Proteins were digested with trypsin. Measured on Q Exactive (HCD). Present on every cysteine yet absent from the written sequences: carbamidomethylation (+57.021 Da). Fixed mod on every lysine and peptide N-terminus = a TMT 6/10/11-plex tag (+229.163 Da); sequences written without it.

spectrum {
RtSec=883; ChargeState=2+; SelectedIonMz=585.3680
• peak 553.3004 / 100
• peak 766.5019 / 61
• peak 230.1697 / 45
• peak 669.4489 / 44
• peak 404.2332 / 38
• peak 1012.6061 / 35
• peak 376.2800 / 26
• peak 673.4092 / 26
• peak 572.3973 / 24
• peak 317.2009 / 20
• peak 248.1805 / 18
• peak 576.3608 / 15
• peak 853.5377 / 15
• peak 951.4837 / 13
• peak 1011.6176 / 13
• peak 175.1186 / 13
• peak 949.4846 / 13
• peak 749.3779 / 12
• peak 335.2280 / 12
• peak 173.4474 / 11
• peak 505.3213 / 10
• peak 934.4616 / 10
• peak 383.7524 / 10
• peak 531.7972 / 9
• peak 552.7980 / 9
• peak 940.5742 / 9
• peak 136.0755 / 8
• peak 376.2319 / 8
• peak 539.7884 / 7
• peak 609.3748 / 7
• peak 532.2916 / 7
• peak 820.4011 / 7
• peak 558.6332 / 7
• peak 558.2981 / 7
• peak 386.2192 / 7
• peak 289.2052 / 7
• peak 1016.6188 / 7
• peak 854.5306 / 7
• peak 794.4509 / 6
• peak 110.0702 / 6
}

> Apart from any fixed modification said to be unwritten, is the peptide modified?
No reportable modification.

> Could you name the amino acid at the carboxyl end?
Lysine [K].

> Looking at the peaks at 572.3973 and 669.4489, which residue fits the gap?
Observed 97.0516, residue mass 97.0528, matched to proline (P).

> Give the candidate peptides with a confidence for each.
SSPPPVK - high, 99%

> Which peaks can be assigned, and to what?
376.2800: y_1
572.3973: y_3
669.4489: y_4
335.2280: y_4^2
766.5019: y_5
383.7524: y_5^2
853.5377: y_6
317.2009: b_1
404.2332: b_2
794.4509: b_6
386.2192: b_2-H2O
289.2052: a_1
376.2319: a_2
576.3608: p-H2O^2
230.1697: whole tag

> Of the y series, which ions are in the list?
y1, y3, y4, y5 and y6.

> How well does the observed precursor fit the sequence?
The mass error is -0.6 ppm, as the calculated m/z is 585.3684.

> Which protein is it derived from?
Large ribosomal subunit protein uL30z (RPL7A, Q9SAI5), residues 78 to 84; the same sequence is also encoded elsewhere (other genes: 1).

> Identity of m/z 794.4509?
The peak at m/z 794.4509 comes from b_6, that is, the first 6 residues (SSPPPV), charge 1+.